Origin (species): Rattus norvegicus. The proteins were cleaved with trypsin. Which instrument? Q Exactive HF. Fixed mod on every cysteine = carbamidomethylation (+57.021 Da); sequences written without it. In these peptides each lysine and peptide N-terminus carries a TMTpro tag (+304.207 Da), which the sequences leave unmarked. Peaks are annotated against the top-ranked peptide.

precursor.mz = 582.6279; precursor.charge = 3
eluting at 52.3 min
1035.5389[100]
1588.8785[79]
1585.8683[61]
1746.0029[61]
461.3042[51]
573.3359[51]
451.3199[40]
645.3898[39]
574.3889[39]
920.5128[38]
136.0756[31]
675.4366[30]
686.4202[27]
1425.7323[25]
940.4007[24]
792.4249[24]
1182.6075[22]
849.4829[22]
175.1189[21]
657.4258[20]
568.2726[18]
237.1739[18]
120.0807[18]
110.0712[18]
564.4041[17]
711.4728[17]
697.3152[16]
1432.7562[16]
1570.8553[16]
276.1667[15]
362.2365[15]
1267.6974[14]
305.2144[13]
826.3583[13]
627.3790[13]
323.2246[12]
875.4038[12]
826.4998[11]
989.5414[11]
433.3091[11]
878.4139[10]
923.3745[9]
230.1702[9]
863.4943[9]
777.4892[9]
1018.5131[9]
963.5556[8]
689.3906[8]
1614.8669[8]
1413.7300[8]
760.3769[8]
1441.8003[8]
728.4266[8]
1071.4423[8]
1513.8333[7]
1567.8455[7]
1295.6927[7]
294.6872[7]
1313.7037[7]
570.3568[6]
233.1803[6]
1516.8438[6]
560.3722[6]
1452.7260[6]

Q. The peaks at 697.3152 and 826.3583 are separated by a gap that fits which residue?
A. Subtraction gives 129.0431, which matches the residue mass of glutamate (E) (129.0426).

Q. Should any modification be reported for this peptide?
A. No, there is none to report.

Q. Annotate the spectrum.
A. y1+ +R at 175.12; y2+ +T at 276.17; y4+ +YE at 568.27; y5+ +E at 697.32; y6+ +E at 826.36; y7+ +N at 940.40; y8+ +M at 1071.44; b1+ +G at 362.24; b2+ +V at 461.30; b3+ +I at 574.39; b4+ +T at 675.44; b6+ +MN at 920.51; y7-NH3+ at 923.37; b4-H2O+ at 657.43; a2+ at 433.31; Y immonium at 136.08; intact tag at 305.21

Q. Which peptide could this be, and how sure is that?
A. GVITMNEEYETR, 0.99
Further peaks fit a co-eluting peptide: RGTSVDDFLK (3+), giving y1+ at 451.32; y2+ at 564.40; y3+ at 711.47; y4+ at 826.50; b7+ at 1035.54; b8+ at 1182.61; b9+ at 1295.69